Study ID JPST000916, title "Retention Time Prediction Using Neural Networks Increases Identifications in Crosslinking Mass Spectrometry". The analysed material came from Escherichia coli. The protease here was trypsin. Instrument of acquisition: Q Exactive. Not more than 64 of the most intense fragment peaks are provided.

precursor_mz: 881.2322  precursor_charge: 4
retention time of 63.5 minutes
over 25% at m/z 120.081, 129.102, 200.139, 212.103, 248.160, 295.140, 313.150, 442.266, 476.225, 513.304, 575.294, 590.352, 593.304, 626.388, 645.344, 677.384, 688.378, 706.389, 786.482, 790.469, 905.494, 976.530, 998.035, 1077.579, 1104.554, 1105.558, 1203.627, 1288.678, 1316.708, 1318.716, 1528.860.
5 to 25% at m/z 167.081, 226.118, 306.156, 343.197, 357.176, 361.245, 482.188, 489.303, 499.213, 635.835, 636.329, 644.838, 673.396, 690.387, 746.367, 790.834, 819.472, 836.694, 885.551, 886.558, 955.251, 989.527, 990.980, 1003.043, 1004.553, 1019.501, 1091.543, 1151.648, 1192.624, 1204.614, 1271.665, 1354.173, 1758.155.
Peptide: IAKEALTFDDVLLVPAHSTVLPNTADLSTQLTK
Match confidence: 99%
Modified residues: none
Theoretical neutral mass: 3520.9029 Da
Mass error: -0.9 ppm
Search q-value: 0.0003
Measured neutral mass: 3520.900 Da
Residues whose order the peaks leave open: I1-E4, T7-D9, L13-V14, P15-L21, P22-N23, T32-K33
Matched peaks:
m/z 120.081: F immonium
m/z 129.102: y1-H2O
m/z 200.139: int. AK
m/z 212.103: int. PN
m/z 248.160: y2
m/z 295.140: int. PNT-H2O
m/z 306.156: int. PAH
m/z 313.150: int. PNT
m/z 343.197: int. TQL
m/z 361.245: y3
m/z 442.266: b4
m/z 489.303: y4
m/z 499.213: int. PNTAD
m/z 513.304: b5
m/z 590.352: y5
m/z 593.304: int. PAHSTV
m/z 626.388: b6
m/z 635.835: y12-H2O++
m/z 636.329: y12-NH3++
m/z 644.838: y12++
m/z 677.384: y6
m/z 706.389: b13-H2O++
m/z 790.469: y7
m/z 905.494: y8
m/z 976.530: y9
m/z 989.527: b9
m/z 1003.043: b19-NH3++
m/z 1077.579: y10
m/z 1104.554: b10
m/z 1105.558: b10 iso1
m/z 1203.627: b11
m/z 1288.678: y12
m/z 1316.708: b12
m/z 1528.860: b14